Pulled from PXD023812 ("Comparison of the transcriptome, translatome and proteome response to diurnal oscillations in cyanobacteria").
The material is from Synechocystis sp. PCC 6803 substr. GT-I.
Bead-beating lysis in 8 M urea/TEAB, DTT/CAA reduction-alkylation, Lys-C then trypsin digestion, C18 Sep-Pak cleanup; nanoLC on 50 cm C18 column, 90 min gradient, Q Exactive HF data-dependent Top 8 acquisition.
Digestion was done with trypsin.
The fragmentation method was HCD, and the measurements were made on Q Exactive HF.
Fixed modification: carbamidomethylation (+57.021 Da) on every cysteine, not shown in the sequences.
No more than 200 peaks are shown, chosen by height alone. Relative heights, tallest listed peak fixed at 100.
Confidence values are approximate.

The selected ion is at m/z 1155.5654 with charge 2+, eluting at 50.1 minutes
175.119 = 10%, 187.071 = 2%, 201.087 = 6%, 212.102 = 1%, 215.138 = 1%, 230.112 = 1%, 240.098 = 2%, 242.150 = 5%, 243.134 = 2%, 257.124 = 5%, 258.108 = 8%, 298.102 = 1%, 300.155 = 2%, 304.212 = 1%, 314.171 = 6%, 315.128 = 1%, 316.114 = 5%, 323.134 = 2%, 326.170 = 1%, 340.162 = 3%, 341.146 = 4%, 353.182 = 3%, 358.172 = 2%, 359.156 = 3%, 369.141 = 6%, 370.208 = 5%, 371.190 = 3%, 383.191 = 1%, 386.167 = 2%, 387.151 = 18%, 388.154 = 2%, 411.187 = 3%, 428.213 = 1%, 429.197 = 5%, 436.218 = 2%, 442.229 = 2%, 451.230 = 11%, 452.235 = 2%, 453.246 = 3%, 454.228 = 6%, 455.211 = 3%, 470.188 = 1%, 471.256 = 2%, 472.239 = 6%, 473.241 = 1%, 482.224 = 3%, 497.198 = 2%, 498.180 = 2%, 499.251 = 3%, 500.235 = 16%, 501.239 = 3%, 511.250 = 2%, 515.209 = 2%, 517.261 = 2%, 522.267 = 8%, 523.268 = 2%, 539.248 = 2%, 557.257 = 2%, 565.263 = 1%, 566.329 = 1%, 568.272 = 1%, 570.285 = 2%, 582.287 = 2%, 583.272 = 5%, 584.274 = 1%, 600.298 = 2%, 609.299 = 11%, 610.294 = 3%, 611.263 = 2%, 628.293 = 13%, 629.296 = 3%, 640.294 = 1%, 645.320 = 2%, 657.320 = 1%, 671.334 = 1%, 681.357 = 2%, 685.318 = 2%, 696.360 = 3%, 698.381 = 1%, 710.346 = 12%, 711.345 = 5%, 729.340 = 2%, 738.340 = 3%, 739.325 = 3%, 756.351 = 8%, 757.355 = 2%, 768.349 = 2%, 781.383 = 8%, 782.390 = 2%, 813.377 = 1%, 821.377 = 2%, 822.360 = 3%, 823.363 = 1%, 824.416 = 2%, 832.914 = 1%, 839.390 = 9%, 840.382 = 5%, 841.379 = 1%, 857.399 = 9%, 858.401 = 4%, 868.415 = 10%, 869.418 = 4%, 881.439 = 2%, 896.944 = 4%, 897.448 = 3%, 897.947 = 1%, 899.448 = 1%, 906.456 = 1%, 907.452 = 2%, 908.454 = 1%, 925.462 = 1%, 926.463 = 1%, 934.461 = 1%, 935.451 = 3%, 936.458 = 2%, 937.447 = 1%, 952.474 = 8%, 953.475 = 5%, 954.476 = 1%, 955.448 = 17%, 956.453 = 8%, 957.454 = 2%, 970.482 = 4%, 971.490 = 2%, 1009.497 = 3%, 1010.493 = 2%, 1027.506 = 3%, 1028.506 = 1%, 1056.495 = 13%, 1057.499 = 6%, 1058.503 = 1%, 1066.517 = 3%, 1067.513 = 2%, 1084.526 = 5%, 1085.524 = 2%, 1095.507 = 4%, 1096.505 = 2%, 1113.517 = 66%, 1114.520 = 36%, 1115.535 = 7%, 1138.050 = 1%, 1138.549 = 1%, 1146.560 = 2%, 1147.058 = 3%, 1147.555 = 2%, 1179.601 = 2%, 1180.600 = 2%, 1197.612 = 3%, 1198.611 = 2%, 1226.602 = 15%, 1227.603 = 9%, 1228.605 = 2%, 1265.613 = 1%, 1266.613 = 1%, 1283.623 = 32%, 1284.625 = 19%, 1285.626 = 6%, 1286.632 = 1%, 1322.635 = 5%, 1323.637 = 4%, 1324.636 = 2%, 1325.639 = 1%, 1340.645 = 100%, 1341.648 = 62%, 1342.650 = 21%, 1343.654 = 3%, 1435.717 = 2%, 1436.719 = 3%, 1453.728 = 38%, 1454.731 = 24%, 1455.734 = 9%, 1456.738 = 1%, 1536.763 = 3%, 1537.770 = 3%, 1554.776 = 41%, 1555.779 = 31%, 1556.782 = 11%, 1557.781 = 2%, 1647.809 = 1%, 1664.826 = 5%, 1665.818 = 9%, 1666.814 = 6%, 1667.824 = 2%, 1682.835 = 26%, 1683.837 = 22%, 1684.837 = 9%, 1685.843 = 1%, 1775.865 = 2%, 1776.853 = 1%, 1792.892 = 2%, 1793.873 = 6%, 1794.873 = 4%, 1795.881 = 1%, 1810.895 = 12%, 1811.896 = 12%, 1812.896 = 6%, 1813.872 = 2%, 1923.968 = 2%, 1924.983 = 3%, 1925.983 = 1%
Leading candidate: AN[+0.9840]AELQQTLGGLGTSSATSAFER (almost certain)
Calculated mass: 2309.1135 Da | Precursor error: +1.2 ppm | Intensity explained: 90% | Cleavages seen: 20 of 22 | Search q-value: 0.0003 | Organism: Synechocystis sp. | Order not fixed by the main ion series: A1-N2, F21-E22
Interpreted peaks: 175.12 -> y1; 187.07 -> b2; 201.09 -> internal-AE; 215.14 -> internal-TL; 230.11 -> a3; 240.10 -> b3-H2O; 242.15 -> internal-LQ; 243.13 -> internal-EL; 257.12 -> internal-QQ; 258.11 -> b3; 298.10 -> internal-N[+0.9840]AE-H2O; 314.17 -> internal-AEL; 316.11 -> internal-N[+0.9840]AE; 340.16 -> internal-QQT-H2O; 353.18 -> internal-ELQ-H2O; 358.17 -> internal-QQT; 359.16 -> a4; 369.14 -> b4-H2O; 370.21 -> internal-LQQ; 371.19 -> internal-ELQ; 387.15 -> b4; 388.15 -> b4 isotope; 429.20 -> internal-N[+0.9840]AEL; 442.23 -> internal-AELQ; 451.23 -> y3; 452.24 -> y3 isotope; 471.26 -> internal-LQQT; 472.24 -> a5; 473.24 -> a5 isotope; 482.22 -> b5-H2O; 499.25 -> internal-ELQQ; 500.24 -> b5; 501.24 -> b5 isotope; 522.27 -> y4; 523.27 -> y4 isotope; 557.26 -> y11²⁺; 600.30 -> a6; 609.30 -> y5; 611.26 -> b6-NH3; 628.29 -> b6; 629.30 -> b6 isotope; 710.35 -> y6; 711.35 -> y6 isotope; 738.34 -> b7-H2O; 739.33 -> b7-NH3; 756.35 -> b7; 757.36 -> b7 isotope; 781.38 -> y7; 782.39 -> y7 isotope; 832.91 -> y17-H2O²⁺; 839.39 -> b8-H2O; 857.40 -> b8; 858.40 -> b8 isotope; 868.42 -> y8; 869.42 -> y8 isotope; 896.94 -> y18-H2O²⁺; 897.45 -> y18-H2O²⁺ isotope; 897.95 -> y18-H2O²⁺ 2nd isotope; 952.47 -> b9-H2O; 953.48 -> b9-H2O isotope; 954.48 -> b9-H2O 2nd isotope; 955.45 -> y9; 956.45 -> y9 isotope; 957.45 -> y9 2nd isotope; 970.48 -> b9; 971.49 -> b9 isotope; 1009.50 -> b10-H2O; 1010.49 -> b10-H2O isotope; 1027.51 -> b10; 1028.51 -> b10 isotope; 1056.50 -> y10; 1057.50 -> y10 isotope; 1058.50 -> y10 2nd isotope; 1066.52 -> b11-H2O; 1067.51 -> b11-H2O isotope; 1084.53 -> b11; 1085.52 -> b11 isotope; 1095.51 -> y11-H2O; 1096.51 -> y11-H2O isotope; 1113.52 -> y11; 1114.52 -> y11 isotope; 1146.56 -> p-H2O²⁺; 1147.06 -> p-H2O²⁺ isotope; 1147.56 -> p-H2O²⁺ 2nd isotope; 1179.60 -> b12-H2O; 1180.60 -> b12-H2O isotope; 1197.61 -> b12; 1198.61 -> b12 isotope; 1226.60 -> y12; 1227.60 -> y12 isotope; 1228.61 -> y12 2nd isotope; 1265.61 -> y13-H2O; 1266.61 -> y13-H2O isotope; 1283.62 -> y13; 1284.63 -> y13 isotope; 1285.63 -> y13 2nd isotope; 1286.63 -> y13 3rd isotope; 1322.64 -> y14-H2O; 1323.64 -> y14-H2O isotope; 1324.64 -> y14-H2O 2nd isotope; 1325.64 -> y14-H2O 3rd isotope; 1340.65 -> y14; 1341.65 -> y14 isotope; 1342.65 -> y14 2nd isotope; 1343.65 -> y14 3rd isotope; 1435.72 -> y15-H2O; 1436.72 -> y15-H2O isotope; 1453.73 -> y15; 1454.73 -> y15 isotope; 1455.73 -> y15 2nd isotope; 1456.74 -> y15 3rd isotope; 1536.76 -> y16-H2O; 1537.77 -> y16-H2O isotope; 1554.78 -> y16; 1555.78 -> y16 isotope; 1556.78 -> y16 2nd isotope; 1557.78 -> y16 3rd isotope; 1664.83 -> y17-H2O; 1665.82 -> y17-NH3; 1666.81 -> y17-NH3 isotope; 1667.82 -> y17-NH3 2nd isotope; 1682.84 -> y17; 1683.84 -> y17 isotope; 1684.84 -> y17 2nd isotope; 1685.84 -> y17 3rd isotope; 1792.89 -> y18-H2O; 1793.87 -> y18-NH3; 1794.87 -> y18-NH3 isotope; 1795.88 -> y18-NH3 2nd isotope; 1810.90 -> y18; 1811.90 -> y18 isotope; 1812.90 -> y18 2nd isotope; 1923.97 -> y19; 1924.98 -> y19 isotope; 1925.98 -> y19 2nd isotope